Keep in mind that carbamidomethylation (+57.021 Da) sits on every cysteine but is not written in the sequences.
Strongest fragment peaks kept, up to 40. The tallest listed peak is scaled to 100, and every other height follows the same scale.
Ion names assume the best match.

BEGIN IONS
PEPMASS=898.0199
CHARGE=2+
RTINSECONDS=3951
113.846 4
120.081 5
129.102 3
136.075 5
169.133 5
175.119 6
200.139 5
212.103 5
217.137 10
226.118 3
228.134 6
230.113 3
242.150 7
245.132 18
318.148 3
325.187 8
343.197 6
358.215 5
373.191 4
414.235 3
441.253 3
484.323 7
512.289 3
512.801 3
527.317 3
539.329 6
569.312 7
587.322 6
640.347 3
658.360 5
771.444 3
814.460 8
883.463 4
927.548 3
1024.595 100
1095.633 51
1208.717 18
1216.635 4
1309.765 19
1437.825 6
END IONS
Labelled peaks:
y1	175.12
y4	484.32
y7	814.46
y8	927.55
y9	1024.60
y9 2+	512.80
y10	1095.63
y11	1208.72
y12	1309.77
y13	1437.83
b2	245.13
b3	358.22
b5	587.32
b7	771.44
b5-H2O	569.31
a2	217.14
QT-H2O internal	212.10
QT internal	230.11
IQ internal	242.15
IQT-H2O internal	325.19
IQT internal	343.20
MIQ internal	373.19
QTLA internal	414.24
Call: LMIQTLAPLGCLPIVR
Conf.: 99%
Alternatives: none
PTMs: only the fixed ones
Formula: C81H143N21O20S2
Monoisotopic mass: 1794.0260 Da
Mass error: -0.4 ppm
Bonds covered: 10 of 15
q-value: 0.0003
Neutral mass: 1794.025 Da
Order not fixed by the main ion series: L1-M2, G10-L12, P13-V15

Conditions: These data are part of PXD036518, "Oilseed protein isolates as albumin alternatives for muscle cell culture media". The sample: organism: Brassica napus; material: rapeseed protein isolate; extract: alkaline extraction, acid precipitation, soluble at pH 7.2, ultrafiltration 3 kDa. The protease here was trypsin. Note that the data were acquired on Orbitrap Exploris 480 with HCD fragmentation.